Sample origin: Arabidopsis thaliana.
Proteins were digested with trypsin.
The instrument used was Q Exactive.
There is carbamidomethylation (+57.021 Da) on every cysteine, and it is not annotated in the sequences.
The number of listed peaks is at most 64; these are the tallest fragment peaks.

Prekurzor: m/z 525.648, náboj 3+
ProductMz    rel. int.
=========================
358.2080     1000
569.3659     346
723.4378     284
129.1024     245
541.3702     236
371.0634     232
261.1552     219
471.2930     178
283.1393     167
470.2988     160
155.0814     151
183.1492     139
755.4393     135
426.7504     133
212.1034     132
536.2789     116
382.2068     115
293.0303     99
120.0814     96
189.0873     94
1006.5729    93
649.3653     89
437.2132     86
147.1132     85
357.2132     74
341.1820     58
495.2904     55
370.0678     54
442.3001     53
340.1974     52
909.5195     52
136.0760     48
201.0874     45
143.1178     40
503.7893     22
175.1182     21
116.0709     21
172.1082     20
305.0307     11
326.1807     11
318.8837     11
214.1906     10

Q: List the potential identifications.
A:
1) KIDIVPGPGQVIPNK, 0.99

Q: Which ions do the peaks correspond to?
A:
y1: 147.11
y2: 261.16
y3: 358.21
y4: 471.29
y7: 755.44
y8^2: 426.75
y9: 909.52
y10: 1006.57
y10^2: 503.79
b3: 357.21
b4: 470.30
b5: 569.37
b7: 723.44
y1-H2O: 129.10
y3-H2O: 340.20
y3-NH3: 341.18
a2: 214.19
a4: 442.30
a5: 541.37
PG internal: 155.08
PN internal: 212.10
PGQ internal: 283.14
PGQV internal: 382.21
PGPGQ internal: 437.21
PGQVI internal: 495.29
PGPGQV internal: 536.28